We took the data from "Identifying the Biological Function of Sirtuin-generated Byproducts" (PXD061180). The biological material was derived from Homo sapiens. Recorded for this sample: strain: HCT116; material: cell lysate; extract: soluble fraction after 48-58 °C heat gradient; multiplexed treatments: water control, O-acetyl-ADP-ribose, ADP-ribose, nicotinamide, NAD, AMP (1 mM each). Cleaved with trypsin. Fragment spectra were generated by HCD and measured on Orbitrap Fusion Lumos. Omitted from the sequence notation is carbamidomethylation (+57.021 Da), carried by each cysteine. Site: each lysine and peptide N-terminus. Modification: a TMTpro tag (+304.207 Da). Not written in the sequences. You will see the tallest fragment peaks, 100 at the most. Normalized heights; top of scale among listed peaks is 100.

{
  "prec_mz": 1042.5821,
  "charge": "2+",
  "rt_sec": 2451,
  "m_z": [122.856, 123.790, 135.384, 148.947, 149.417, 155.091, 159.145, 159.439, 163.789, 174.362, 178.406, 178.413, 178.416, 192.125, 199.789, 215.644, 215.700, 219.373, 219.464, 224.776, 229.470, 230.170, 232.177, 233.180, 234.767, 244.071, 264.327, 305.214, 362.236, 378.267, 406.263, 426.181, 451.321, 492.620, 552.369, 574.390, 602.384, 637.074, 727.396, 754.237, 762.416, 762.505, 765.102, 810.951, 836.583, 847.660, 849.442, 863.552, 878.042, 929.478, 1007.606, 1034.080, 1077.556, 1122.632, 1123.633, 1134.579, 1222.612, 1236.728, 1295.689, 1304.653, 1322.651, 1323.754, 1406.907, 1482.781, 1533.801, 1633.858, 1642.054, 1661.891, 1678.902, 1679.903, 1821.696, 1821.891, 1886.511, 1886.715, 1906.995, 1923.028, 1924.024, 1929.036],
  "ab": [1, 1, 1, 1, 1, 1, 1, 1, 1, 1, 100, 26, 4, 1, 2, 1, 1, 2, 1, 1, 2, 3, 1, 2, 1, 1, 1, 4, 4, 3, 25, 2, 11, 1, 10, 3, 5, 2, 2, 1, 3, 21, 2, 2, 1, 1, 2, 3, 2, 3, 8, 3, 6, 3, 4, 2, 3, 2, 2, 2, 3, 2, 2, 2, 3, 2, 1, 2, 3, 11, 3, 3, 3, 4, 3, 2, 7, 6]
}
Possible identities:
#1 TPVCSIDGSTPITK	0.99
Modifications: only the fixed ones; Molecular formula: C78[13C]14H156N18[15N]4O29S; Calculated mass: 2083.1480 Da; Intensity explained: 33%; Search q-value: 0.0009
Fragment annotation: 305.214 -> cleaved tag | 378.267 -> a1 | 406.263 -> b1 | 451.321 -> y1 | 552.369 -> y2 | 574.390 -> a3 | 602.384 -> b3 | 762.416 -> b4 | 762.505 -> y4 | 849.442 -> b5 | 863.552 -> y5 | 1007.606 -> y7 | 1077.556 -> b7 | 1122.632 -> y8 | 1134.579 -> b8 | 1304.653 -> b10-H2O | 1322.651 -> b10 | 1482.781 -> y11 | 1633.858 -> b13 | 1678.902 -> y13